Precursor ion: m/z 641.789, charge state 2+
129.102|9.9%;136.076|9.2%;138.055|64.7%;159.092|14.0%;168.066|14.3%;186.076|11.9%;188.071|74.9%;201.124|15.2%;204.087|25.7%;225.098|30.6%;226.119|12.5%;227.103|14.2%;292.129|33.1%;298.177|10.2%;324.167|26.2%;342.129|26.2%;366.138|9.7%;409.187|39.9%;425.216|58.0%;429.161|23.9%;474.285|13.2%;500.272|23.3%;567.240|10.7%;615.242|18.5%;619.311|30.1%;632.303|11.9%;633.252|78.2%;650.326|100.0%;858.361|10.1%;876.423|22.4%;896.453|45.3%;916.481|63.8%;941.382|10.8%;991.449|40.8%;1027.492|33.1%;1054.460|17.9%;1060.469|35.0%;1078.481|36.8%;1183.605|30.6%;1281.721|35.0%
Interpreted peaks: y2 (292.129), y5 (633.252), y7 (858.361), b2 (225.098), b3 (324.167), b4 (425.216), b6 (650.326), b8 (876.423), b9 (991.449), b10 (1078.481), y5-18 (615.242), b10-18 (1060.469), internal VT (201.124), internal PQ (226.119), internal PE (227.103), internal VTP (298.177), internal PED (342.129), internal PEDS (429.161), internal PQPED (567.240), imm W (159.092)
Top candidate: SHVTPQPEDSW 0.99
Formula: C56H79N15O20 | Monoisotopic mass: 1281.5626 Da | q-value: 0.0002 | Protein's organism: Homo sapiens | Neutral mass: 1281.563 Da | Residues whose order the peaks leave open: S1-H2, P5-Q6, P7-E8

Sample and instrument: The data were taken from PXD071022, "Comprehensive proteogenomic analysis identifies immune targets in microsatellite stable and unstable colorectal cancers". Taxon: Homo sapiens. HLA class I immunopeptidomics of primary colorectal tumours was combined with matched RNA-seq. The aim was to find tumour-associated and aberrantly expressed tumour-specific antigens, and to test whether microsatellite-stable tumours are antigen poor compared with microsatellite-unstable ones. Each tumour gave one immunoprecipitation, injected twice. Sample conditions: material: primary tumor tissue (colon); clinical group: colorectal adenocarcinoma; extract: HLA class I peptides (W6/32 immunoprecipitation). No protease digestion was performed before the peptides were measured. Instrument of acquisition: Orbitrap Ascend.